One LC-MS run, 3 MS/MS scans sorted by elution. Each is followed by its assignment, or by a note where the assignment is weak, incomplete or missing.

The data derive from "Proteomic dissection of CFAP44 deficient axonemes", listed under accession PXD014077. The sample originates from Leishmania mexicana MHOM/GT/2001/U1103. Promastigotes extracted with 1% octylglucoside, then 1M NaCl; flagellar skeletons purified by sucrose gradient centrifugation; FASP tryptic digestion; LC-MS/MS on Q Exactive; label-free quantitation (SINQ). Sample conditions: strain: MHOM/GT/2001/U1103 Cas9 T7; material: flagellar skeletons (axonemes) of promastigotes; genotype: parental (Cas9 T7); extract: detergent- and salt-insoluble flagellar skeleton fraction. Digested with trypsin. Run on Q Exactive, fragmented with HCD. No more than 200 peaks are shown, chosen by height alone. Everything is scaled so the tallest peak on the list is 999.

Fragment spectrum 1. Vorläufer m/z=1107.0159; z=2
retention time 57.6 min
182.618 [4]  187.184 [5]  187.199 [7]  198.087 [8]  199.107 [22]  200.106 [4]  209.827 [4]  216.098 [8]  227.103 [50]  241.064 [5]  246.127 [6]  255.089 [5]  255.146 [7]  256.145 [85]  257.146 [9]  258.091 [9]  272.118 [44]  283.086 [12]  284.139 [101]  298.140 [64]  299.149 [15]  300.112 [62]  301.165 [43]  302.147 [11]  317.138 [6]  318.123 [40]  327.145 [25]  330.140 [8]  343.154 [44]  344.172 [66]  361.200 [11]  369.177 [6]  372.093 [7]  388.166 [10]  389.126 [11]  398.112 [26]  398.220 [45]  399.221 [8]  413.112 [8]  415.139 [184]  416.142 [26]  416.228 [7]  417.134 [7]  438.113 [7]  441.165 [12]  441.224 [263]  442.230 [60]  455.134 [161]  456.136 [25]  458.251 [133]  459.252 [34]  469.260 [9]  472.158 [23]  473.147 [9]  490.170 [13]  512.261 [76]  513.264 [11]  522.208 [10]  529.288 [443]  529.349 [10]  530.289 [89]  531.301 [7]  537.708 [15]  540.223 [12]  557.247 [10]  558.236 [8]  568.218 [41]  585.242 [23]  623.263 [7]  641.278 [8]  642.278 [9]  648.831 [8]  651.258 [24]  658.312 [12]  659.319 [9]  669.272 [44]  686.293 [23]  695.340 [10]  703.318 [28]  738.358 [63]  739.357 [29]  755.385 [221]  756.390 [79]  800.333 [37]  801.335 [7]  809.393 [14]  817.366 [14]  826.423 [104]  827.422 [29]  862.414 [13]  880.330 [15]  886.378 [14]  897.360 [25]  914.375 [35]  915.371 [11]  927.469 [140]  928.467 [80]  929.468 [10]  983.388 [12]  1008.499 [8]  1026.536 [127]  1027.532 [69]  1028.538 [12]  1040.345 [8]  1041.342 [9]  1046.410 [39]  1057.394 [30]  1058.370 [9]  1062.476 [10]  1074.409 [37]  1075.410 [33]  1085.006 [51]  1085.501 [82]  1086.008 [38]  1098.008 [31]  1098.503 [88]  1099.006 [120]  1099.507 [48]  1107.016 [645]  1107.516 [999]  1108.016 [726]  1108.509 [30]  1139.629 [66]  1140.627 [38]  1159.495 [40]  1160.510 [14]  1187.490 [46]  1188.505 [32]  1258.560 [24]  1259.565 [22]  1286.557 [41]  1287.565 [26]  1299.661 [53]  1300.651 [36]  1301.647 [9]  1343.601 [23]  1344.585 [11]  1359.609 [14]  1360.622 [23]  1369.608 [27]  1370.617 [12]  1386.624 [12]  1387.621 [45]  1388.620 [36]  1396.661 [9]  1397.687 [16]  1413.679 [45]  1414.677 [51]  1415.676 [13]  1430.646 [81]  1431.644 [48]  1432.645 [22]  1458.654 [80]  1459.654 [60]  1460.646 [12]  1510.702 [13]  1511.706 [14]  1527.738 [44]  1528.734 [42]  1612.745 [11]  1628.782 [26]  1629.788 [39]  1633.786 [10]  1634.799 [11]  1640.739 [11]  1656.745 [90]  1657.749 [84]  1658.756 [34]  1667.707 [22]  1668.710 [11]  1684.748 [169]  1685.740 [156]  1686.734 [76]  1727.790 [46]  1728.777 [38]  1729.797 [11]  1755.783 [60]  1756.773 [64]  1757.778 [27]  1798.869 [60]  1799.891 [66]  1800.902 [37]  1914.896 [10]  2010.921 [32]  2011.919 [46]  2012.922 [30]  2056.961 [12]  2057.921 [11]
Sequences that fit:
  C[+39.9949]RDGLTNNC[+57.0215]IVTAPEAPWR (moderate)
Fragment matches:
ion	m/z
TN-H2O internal	198.087
PE-CO internal	199.107
TN internal	216.098
PE internal	227.103
PW-CO internal	256.145
PW-CO internal+i	257.146
a2	272.118
b2-NH3	283.086
PW internal	284.139
APE internal	298.140
b2	300.112
TNN internal	330.140
y2-NH3	344.172
y2	361.200
APEA internal	369.177
NC[+57.0215]I internal	388.166
NNC[+57.0215] internal	389.126
b3-NH3	398.112
b3	415.139
b3+i	416.142
y3-NH3	441.224
y3-NH3+i	442.230
b4-NH3	455.134
b4-NH3+i	456.136
y3	458.251
y3+i	459.252
b4	472.158
TNNC[+57.0215] internal	490.170
y4-NH3	512.261
y4-NH3+i	513.264
y4	529.288
y4+i	530.289
b9²⁺	537.708
a5	557.247
b5-NH3	568.218
b5	585.242
b6-NH3	669.272
b6	686.293
y6-NH3	738.358
y6-NH3+i	739.357
y6	755.385
y6+i	756.390
b7	800.333
b7+i	801.335
y7-NH3	809.393
y7	826.423
y7+i	827.422
a8	886.378
b8-NH3	897.360
b8	914.375
b8+i	915.371
y8	927.469
y8+i	928.467
y8+2i	929.468
y9	1026.536
y9+i	1027.532
y9+2i	1028.538
a9	1046.410
b9-NH3	1057.394
b9	1074.409
b9+i	1075.410
prec-H2O²⁺	1098.008
prec-NH3²⁺	1098.503
prec-NH3²⁺+i	1099.006
prec-NH3²⁺+2i	1099.507
prec²⁺	1107.016
prec²⁺+i	1107.516
prec²⁺+2i	1108.016
prec²⁺+3i	1108.509
y10	1139.629
y10+i	1140.627
a10	1159.495
b10	1187.490
a11	1258.560
a11+i	1259.565
b11	1286.557
b11+i	1287.565
y11	1299.661
a12	1359.609
a12+i	1360.622
b12-H2O	1369.608
b12-H2O+i	1370.617
b12	1387.621
b12+i	1388.620
y12-NH3	1396.661
y12	1413.679
y12+i	1414.677
y12+2i	1415.676
a13	1430.646
a13+i	1431.644
a13+2i	1432.645
b13	1458.654
b13+i	1459.654
b13+2i	1460.646
y13-NH3	1510.702
y13-NH3+i	1511.706
y13	1527.738
y13+i	1528.734
y14	1628.782
y14+i	1629.788
a15	1656.745
a15+i	1657.749
a15+2i	1658.756
b15-NH3	1667.707
b15-NH3+i	1668.710
b15	1684.748
b15+i	1685.740
b15+2i	1686.734
a16	1727.790
b16	1755.783
b16+i	1756.773
b16+2i	1757.778
y16	1798.869

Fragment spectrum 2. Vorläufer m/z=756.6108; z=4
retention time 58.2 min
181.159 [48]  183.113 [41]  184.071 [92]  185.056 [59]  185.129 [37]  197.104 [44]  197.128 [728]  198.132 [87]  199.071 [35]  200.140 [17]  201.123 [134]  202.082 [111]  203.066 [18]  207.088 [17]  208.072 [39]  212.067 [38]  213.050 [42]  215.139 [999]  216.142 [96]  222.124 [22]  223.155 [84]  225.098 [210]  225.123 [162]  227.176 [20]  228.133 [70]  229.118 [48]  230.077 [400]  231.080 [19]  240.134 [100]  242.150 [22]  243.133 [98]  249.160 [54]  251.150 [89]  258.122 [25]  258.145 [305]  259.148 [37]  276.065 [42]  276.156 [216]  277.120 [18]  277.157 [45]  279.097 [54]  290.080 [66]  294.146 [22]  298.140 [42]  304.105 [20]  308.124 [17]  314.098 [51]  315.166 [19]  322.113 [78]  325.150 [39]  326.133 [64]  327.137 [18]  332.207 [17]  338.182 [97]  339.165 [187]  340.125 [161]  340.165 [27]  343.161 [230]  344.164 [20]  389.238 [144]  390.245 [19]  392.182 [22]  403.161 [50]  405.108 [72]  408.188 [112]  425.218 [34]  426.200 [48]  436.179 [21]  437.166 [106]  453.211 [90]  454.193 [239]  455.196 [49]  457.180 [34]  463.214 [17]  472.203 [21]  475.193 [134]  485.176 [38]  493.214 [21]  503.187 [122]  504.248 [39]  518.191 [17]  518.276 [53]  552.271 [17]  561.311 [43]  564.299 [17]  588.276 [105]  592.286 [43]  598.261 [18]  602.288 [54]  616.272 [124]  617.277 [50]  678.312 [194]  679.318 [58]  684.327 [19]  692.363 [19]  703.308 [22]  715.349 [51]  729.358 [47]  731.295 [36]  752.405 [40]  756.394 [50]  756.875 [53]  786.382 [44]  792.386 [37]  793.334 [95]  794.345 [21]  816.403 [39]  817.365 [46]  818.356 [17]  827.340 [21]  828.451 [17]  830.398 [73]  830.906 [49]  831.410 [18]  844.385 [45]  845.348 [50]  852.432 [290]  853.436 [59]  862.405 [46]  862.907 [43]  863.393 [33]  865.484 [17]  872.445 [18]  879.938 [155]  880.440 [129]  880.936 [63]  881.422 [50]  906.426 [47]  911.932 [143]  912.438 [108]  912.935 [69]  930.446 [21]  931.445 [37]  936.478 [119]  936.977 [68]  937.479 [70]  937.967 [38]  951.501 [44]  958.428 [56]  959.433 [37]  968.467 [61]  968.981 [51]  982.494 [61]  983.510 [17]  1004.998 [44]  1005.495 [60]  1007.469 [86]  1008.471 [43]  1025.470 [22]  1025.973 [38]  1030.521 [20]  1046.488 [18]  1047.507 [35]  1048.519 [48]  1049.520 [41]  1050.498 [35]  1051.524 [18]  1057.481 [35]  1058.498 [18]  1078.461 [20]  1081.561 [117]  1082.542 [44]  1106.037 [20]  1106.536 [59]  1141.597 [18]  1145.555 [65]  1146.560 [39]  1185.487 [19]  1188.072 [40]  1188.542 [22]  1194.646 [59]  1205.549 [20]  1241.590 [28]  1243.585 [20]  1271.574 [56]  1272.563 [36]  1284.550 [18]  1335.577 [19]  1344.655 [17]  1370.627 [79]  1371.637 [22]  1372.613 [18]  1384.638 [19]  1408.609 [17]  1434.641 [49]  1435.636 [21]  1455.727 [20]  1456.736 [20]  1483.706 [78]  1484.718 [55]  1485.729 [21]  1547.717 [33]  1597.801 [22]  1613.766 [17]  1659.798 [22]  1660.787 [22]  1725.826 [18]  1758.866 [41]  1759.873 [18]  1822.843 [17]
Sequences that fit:
  EINDLYDSHIVANLRM[+15.9949]DTIDC[+57.0215]EIEK isolated at M+1 (high)
Organism: Leishmania mexicana
Fragment matches:
ion	m/z
a2	215.139
a2+i	216.142
b2-H2O	225.123
b2	243.133
y2-H2O	258.145
y2-H2O+i	259.148
y2	276.156
y2+i	277.157
DSH-H2O internal	322.113
SHI internal	338.182
b3-H2O	339.165
DSH internal	340.125
b3-H2O+i	340.165
IND internal	343.161
IND internal+i	344.164
y3	389.238
y3+i	390.245
DLY internal	392.182
C[+57.0215]EI internal	403.161
DC[+57.0215]E internal	405.108
DSHI internal	453.211
b4-H2O	454.193
b4-H2O+i	455.196
b4	472.203
YDSH internal	503.187
y8²⁺	504.248
IDC[+57.0215]E internal	518.191
y4	518.276
y5	678.312
y5+i	679.318
y6	793.334
y13-NH3²⁺	818.356
y14-CH4SO²⁺	830.398
y14-CH4SO²⁺+i	830.906
y14-CH4SO²⁺+2i	831.410
b7-H2O	845.348
y14²⁺	862.405
y14²⁺+i	862.907
b7	863.393
y15-CH4SO²⁺	879.938
y15-CH4SO²⁺+i	880.440
y15-CH4SO²⁺+2i	880.936
y7	906.426
y15²⁺	911.932
y15²⁺+i	912.438
y15²⁺+2i	912.935
y16-CH4SO²⁺	936.478
y16-CH4SO²⁺+i	936.977
y16-CH4SO²⁺+2i	937.479
y16²⁺	968.467
y8	1007.469
y8+i	1008.471
b18-NH3²⁺	1050.498
b19-H2O²⁺	1106.536
y11-NH3	1408.609
b14	1597.801
y14-CH4SO	1659.798
y14-CH4SO+i	1660.787
y15-CH4SO	1758.866
y15-CH4SO+i	1759.873
y15	1822.843

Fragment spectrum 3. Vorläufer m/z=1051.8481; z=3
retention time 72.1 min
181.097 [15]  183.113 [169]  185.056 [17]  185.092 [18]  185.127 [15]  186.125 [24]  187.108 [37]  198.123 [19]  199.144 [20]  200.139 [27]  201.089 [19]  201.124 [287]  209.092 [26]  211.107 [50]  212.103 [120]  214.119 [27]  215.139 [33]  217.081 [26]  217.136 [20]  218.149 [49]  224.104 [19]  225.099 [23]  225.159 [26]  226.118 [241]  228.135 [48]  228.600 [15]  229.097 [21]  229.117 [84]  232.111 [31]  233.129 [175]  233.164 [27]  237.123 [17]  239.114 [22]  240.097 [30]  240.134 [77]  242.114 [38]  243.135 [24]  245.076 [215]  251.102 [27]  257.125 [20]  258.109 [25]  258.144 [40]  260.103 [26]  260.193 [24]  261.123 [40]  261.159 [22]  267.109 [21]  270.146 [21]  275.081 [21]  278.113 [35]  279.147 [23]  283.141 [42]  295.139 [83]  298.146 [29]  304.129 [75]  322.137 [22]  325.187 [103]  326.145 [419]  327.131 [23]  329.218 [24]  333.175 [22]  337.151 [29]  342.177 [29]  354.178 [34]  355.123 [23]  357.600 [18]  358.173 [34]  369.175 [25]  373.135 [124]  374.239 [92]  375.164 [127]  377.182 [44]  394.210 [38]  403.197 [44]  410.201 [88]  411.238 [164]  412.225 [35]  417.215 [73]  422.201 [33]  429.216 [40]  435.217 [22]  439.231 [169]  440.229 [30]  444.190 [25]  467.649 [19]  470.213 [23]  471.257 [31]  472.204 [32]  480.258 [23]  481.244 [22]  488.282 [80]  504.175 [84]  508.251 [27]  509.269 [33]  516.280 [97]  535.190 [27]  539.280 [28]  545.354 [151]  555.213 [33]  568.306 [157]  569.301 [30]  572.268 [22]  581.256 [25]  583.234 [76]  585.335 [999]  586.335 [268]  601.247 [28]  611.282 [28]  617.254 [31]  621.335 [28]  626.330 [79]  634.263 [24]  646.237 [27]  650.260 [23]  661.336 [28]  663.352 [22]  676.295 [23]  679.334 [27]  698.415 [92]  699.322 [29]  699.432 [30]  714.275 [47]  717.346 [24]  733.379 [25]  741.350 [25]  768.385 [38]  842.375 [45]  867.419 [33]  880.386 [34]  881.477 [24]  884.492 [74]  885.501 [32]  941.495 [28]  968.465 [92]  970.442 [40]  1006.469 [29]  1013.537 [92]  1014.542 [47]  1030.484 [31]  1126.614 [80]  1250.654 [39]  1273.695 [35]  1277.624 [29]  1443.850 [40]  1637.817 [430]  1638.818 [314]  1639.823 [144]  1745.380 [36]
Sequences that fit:
  EVDEQMLNVQNKNSSYFIEWIPNNIK isolated at M+1 (very low)
  EVDEQMLN[+0.9840]VQNKNSSYFIEWIPNNIK (very low)
  EVDEQMLNVQNKN[+0.9840]SSYFIEWIPNNIK (very low)
  EVDEQMLNVQN[+0.9840]KNSSYFIEWIPNNIK (very low)
Fragment matches (top candidate):
ion	m/z
a2	201.124
b2-H2O	211.107
b2	229.117
y2	260.193
IPN internal	325.187
PNN internal	326.145
NVQ internal	342.177
DEQ-H2O internal	355.123
DEQ internal	373.135
y3	374.239
IPNN internal	439.231
y4-NH3	471.257
VDEQ internal	472.204
y4	488.282
DEQM internal	504.175
y5-NH3	568.306
b5-H2O	583.234
y5	585.335
y5+i	586.335
b5	601.247
y6	698.415
b6-H2O	714.275
y7	884.492
y7+i	885.501
y8	1013.537
y8+i	1014.542
y9	1126.614
y10	1273.695